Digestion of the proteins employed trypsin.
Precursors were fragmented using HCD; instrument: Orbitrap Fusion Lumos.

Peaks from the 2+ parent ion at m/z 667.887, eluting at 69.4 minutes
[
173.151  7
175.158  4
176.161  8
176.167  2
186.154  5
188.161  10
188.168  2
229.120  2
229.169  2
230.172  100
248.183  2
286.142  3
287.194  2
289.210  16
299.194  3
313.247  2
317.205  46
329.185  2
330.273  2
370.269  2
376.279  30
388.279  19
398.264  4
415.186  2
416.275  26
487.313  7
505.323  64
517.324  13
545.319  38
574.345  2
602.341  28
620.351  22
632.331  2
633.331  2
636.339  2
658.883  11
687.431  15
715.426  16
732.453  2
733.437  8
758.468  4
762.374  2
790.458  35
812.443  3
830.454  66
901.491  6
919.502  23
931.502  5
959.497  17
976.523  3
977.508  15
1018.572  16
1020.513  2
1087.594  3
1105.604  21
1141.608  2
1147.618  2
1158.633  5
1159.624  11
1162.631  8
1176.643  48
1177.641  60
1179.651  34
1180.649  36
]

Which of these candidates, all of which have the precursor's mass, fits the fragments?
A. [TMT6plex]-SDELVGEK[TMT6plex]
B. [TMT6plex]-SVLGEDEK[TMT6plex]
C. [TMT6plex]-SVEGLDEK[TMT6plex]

Answer: C

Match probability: 99%
Fragment ions: 230.172 [cleaved tag]; 830.454 [b6]; 505.323 [y2]; 317.205 [b1]; 545.319 [b3]; 790.458 [y5]; 376.279 [y1]; 602.341 [b4]; 416.275 [b2]; 919.502 [y6]; 620.351 [y3]; 388.279 [a2]; 959.497 [b7]; 715.426 [b5]; 1018.572 [y7]; 289.210 [a1]; 687.431 [a5]; 517.324 [a3]; 658.883 [prec-H2O^2+]; 733.437 [y4]; 487.313 [y2-H2O]; 901.491 [y6-H2O]; 931.502 [a7]; 398.264 [b2-H2O]; 812.443 [b6-H2O]; 286.142 [int VEG]; 229.120 [int VE]; 574.345 [a4]; 415.186 [int EGLD]